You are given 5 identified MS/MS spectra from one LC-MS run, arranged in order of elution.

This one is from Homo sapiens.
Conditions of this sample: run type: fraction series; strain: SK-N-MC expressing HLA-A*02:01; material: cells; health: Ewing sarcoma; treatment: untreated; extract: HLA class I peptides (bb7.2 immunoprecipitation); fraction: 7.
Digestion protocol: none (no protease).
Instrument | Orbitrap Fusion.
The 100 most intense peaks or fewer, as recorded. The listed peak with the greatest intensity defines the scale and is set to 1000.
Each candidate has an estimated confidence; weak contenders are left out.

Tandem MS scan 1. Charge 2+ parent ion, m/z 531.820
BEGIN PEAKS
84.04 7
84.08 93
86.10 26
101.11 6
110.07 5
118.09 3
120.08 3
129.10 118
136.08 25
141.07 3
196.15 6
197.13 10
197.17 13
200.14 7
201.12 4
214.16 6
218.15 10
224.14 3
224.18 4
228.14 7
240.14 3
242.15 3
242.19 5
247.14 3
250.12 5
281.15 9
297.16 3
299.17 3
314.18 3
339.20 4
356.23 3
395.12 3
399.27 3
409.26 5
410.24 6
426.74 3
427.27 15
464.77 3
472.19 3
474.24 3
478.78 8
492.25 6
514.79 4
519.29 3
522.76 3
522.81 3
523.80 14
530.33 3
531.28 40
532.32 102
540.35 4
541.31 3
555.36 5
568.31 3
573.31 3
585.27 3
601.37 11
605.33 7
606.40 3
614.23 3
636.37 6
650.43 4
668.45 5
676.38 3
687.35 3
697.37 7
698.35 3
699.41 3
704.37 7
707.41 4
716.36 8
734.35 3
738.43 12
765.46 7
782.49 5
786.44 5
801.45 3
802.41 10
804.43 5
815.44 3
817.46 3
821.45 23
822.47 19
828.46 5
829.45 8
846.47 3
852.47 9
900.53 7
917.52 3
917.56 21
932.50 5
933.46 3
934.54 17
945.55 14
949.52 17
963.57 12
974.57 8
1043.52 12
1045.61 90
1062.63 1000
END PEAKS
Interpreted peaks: 118.09 (y1 +V) | 281.15 (y2 +Y) | 636.37 (y5 +KLN) | 707.41 (y6 +A) | 821.45 (y7 +N) | 934.54 (y8 +I) | 242.19 (b2 +KI) | 356.23 (b3 +N) | 427.27 (b4 +A) | 555.36 (b5 +K) | 668.45 (b6 +L) | 782.49 (b7 +N) | 945.55 (b8 +Y) | 804.43 (y7-NH3) | 917.52 (y8-NH3) | 224.18 (b2-H2O) | 339.20 (b3-NH3) | 409.26 (b4-H2O) | 410.24 (b4-NH3) | 650.43 (b6-H2O) | 765.46 (b7-NH3) | 464.77 (b8-NH3^2+) | 101.11 (a1) | 399.27 (a4) | 917.56 (a8) | 522.81 (prec-H2O^2+) | 1062.63 (prec) | 84.08 (imm K-NH3) | 86.10 (imm L/I) | 136.08 (imm Y)
Top hit: KINAKLNYV
Estimated confidence: probable, 90%
Modifications: none | Formula: C49H83N13O13 | Matched intensity: 65% | Cleavages seen: 8 of 8 | From protein: Probable ATP-dependent RNA helicase DDX46 (DDX46, Q7L014) | Protein positions: 903-911
Looks chimeric with: QLSEKFIKA, 2+, precursor 532.31. Ions: 218.15 (y2) | 242.15 (b2) | 606.40 (y5) | 822.47 (y7) | 846.47 (b7) | 974.57 (b8)

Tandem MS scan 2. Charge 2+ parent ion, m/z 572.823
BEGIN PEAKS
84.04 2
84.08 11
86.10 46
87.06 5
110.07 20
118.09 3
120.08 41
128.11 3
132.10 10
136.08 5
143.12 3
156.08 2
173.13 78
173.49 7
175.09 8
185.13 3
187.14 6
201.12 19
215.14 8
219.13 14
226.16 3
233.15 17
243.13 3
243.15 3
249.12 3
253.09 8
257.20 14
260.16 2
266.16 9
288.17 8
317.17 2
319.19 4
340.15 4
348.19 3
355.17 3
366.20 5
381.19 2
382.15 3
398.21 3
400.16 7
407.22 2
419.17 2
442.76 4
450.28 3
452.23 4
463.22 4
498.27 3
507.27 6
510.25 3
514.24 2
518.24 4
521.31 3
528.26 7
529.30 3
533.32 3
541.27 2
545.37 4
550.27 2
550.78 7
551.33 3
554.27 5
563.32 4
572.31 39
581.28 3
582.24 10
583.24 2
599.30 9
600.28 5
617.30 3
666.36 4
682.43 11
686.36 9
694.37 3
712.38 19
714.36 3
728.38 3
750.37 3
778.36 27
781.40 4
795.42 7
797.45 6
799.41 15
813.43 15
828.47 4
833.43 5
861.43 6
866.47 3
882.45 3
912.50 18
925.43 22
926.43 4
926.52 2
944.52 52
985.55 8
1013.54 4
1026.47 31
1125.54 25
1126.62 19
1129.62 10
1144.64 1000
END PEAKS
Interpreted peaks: 132.10 (y1 +L) | 233.15 (y2 +T) | 545.37 (y5 +KAL) | 682.43 (y6 +H) | 797.45 (y7 +D) | 944.52 (y8 +F) | 529.30 (y9^2+ +L) | 201.12 (b2 +SL) | 348.19 (b3 +F) | 463.22 (b4 +D) | 600.28 (b5 +H) | 728.38 (b6 +K) | 799.41 (b7 +A) | 912.50 (b8 +L) | 1013.54 (b9 +T) | 507.27 (b9^2+) | 215.14 (y2-H2O) | 926.52 (y8-H2O) | 781.40 (b7-H2O) | 498.27 (b9-H2O^2+) | 173.13 (a2) | 985.55 (a9) | 1144.64 (prec) | 381.19 (int(DHK)) | 400.16 (int(FDH)) | 450.28 (int(HKAL)) | 452.23 (int(DHKA)) | 528.26 (int(FDHK)) | 84.08 (imm K-NH3) | 86.10 (imm L/I) | 110.07 (imm H) | 120.08 (imm F)
Top hit: SLFDHKALTL
Estimated confidence: probable, 90%
Modifications: none | Formula: C53H85N13O15 | Matched intensity: 75% | Cleavages seen: 9 of 9 | From protein: Methylcytosine dioxygenase TET2 (TET2, Q6N021) | Protein positions: 1039-1048
Looks chimeric with: RM(+15.99)DYPVFTV, 2+, precursor 572.28. Ions: 118.09 (y1) | 219.13 (y2) | 366.20 (y3) | 419.17 (b3) | 582.24 (b4) | 778.36 (b6) | 925.43 (b7) | 1026.47 (b8)

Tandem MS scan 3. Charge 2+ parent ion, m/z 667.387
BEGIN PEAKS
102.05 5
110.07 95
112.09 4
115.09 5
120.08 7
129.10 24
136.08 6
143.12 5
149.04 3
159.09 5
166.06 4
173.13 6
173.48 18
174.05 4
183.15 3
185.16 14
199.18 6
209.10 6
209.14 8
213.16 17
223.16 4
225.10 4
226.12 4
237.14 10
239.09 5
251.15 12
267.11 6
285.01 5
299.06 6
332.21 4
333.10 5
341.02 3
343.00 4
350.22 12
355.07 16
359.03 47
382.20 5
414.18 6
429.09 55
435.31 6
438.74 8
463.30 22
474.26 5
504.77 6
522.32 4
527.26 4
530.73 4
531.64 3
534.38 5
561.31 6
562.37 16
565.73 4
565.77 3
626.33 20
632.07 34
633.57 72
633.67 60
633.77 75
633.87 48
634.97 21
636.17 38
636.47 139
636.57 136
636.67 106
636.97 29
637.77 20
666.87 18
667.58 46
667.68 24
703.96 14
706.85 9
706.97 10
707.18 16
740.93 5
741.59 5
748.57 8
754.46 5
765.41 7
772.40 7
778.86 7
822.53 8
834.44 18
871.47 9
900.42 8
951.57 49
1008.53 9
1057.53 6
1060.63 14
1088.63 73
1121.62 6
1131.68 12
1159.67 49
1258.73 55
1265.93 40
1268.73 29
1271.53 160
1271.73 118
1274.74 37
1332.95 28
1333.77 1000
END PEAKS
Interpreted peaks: 772.40 (y7) | 871.47 (y8 +V) | 1008.53 (y9 +H) | 504.77 (y9^2+) | 1121.62 (y10 +L) | 561.31 (y10^2+) | 213.16 (b2 +VL) | 463.30 (b4 +LH) | 562.37 (b5 +V) | 822.53 (b7 +LF) | 951.57 (b8 +E) | 1088.63 (b9 +H) | 1159.67 (b10 +A) | 1258.73 (b11 +V) | 185.16 (a2) | 435.31 (a4) | 534.38 (a5) | 1060.63 (a9) | 1333.77 (prec) | 102.05 (imm E) | 110.07 (imm H) | 120.08 (imm F)
Top hit: VLLHVLFEHAVG
Estimated confidence: probable, 90%
Modifications: none | Formula: C64H100N16O15 | Matched intensity: 45% | Cleavages seen: 9 of 11 | From protein: Nucleolar protein 56 (NOP56, O00567) | Protein positions: 2-13

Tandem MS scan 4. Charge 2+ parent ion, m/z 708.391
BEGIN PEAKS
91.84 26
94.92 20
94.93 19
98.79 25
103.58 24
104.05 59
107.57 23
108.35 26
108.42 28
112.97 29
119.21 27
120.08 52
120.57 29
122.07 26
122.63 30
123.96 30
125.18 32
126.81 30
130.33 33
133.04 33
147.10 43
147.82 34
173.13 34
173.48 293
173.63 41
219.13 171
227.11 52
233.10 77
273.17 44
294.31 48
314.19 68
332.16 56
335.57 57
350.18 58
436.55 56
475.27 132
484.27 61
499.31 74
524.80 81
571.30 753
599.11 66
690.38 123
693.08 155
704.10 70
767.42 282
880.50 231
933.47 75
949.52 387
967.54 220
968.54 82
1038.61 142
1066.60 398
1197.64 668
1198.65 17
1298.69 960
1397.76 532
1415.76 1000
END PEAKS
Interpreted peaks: 219.13 (y2 +TV) | 350.18 (y3 +M) | 571.30 (b4) | 767.42 (b6 +PV) | 880.50 (b7 +L) | 967.54 (b8 +S) | 484.27 (b8^2+) | 1066.60 (b9 +V) | 1197.64 (b10 +M) | 1298.69 (b11 +T) | 332.16 (y3-H2O) | 949.52 (b8-H2O) | 475.27 (b8-H2O^2+) | 524.80 (b9-H2O^2+) | 1038.61 (a9) | 1415.76 (prec) | 233.10 (int(MT)) | 104.05 (imm M) | 968.54 (b8 iso1) | 1198.65 (b10 iso1)
Top hit: RIWDPVLSVMTV
Estimated confidence: confident, 99%
Modifications: none | Formula: C65H106N16O17S | Matched intensity: 71% | Cleavages seen: 7 of 11 | From protein: Stomatin-like protein 1 (STOML1, Q9UBI4) | Protein positions: 148-159

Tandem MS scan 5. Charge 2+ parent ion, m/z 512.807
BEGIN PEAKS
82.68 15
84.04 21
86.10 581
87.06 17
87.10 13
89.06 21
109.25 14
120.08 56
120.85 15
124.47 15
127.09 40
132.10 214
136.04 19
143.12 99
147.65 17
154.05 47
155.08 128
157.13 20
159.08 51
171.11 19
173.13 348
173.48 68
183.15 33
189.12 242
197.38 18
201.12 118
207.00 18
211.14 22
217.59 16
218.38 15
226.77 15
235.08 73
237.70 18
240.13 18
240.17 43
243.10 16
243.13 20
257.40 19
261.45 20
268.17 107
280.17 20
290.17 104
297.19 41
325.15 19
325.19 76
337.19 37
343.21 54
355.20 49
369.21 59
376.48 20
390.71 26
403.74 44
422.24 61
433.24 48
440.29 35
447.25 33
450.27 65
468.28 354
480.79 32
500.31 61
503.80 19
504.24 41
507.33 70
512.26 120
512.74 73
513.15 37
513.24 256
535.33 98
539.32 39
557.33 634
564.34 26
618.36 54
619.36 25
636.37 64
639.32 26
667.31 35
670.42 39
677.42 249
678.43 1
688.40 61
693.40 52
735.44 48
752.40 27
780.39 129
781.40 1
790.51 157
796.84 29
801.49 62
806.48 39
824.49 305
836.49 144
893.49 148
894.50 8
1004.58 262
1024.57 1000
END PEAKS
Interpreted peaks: 132.10 (y1 +L) | 189.12 (y2 +G) | 290.17 (y3 +T) | 500.31 (y5 +PL) | 557.33 (y6 +G) | 670.42 (y7 +L) | 824.49 (y9 +PG) | 201.12 (b2 +SL) | 355.20 (b4 +PG) | 468.28 (b5 +L) | 735.44 (b8 +GPL) | 836.49 (b9 +T) | 171.11 (y2-H2O) | 539.32 (y6-H2O) | 806.48 (y9-H2O) | 280.17 (b3-H2O) | 337.19 (b4-H2O) | 450.27 (b5-H2O) | 173.13 (a2) | 440.29 (a5) | 503.80 (prec-H2O^2+) | 127.09 (int(PG-CO)) | 155.08 (int(PG)) | 159.08 (int(TG)) | 183.15 (int(LP-CO)) | 211.14 (int(LP)) | 268.17 (int(LPG)) | 325.19 (int(PGLG)) | 369.21 (int(GPLT)) | 422.24 (int(PGLGP)) | 535.33 (int(PGLGPL)) | 86.10 (imm L/I) | 87.10 (imm L/I iso1)
Top hit: SLPGLGPLTGL
Estimated confidence: confident, 99%
Modifications: none | Formula: C47H81N11O14 | Matched intensity: 51% | Cleavages seen: 7 of 10 | From protein: Jun dimerization protein 2 (JDP2, Q8WYK2) | Protein positions: 15-25